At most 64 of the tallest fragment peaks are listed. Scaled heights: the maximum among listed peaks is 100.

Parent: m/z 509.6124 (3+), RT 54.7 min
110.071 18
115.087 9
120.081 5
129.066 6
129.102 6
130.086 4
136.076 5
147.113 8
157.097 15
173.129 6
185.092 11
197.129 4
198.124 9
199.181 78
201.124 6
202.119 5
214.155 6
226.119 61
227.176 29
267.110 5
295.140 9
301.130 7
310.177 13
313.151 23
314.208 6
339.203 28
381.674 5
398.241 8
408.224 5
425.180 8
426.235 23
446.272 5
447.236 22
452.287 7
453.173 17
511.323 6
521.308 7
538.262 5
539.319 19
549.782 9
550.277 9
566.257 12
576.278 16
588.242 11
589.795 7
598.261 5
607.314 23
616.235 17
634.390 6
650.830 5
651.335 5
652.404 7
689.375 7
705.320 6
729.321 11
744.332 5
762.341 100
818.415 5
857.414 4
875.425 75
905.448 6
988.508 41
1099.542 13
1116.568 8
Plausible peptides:
* ILSPQILGEEHYK (prob. 0.50)
* ILSPQIIGEEHYK (prob. 0.50)
Measured neutral mass: 1525.815 Da
Annotation for the first candidate:
110.071 18 imm H
115.087 9 ?
120.081 5 ?
129.066 6 ?
129.102 6 y1-H2O
130.086 4 y1-NH3
136.076 5 imm Y
147.113 8 y1
157.097 15 internal-SP-CO
173.129 6 ?
185.092 11 internal-SP
197.129 4 ?
198.124 9 internal-PQ-CO
199.181 78 a2
201.124 6 ?
202.119 5 ?
214.155 6 ?
226.119 61 internal-PQ
227.176 29 b2
267.110 5 internal-EH
295.140 9 internal-SPQ-H2O
301.130 7 internal-HY
310.177 13 y2
313.151 23 internal-SPQ
314.208 6 b3
339.203 28 internal-PQI
381.674 5 y6(2+)
398.241 8 ?
408.224 5 ?
425.180 8 ?
426.235 23 internal-LSPQ
446.272 5 ?
447.236 22 y3
452.287 7 internal-PQIL
453.173 17 internal-GEEH
511.323 6 a5
521.308 7 b5-H2O
538.262 5 ?
539.319 19 b5
549.782 9 y9-H2O(2+)
550.277 9 y9-NH3(2+)
566.257 12 ?
576.278 16 y4
588.242 11 ?
589.795 7 ?
598.261 5 ?
607.314 23 y10(2+)
616.235 17 ?
634.390 6 b6-H2O
650.830 5 y11(2+)
651.335 5 y11(2+)+i
652.404 7 b6
689.375 7 ?
705.320 6 y5
729.321 11 ?
744.332 5 y6-H2O
762.341 100 y6
818.415 5 ?
857.414 4 y7-H2O
875.425 75 y7
905.448 6 ?
988.508 41 y8
1099.542 13 y9-NH3
1116.568 8 y9
Likely co-fragmented peptide: LSEGWSLAR/2 at m/z 509.77, with 201.124 = b2; 446.272 = y4; 689.375 = y6; 818.415 = y7; 905.448 = y8

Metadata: Enzyme: trypsin. Which instrument and fragmentation? Orbitrap Exploris 480 and HCD.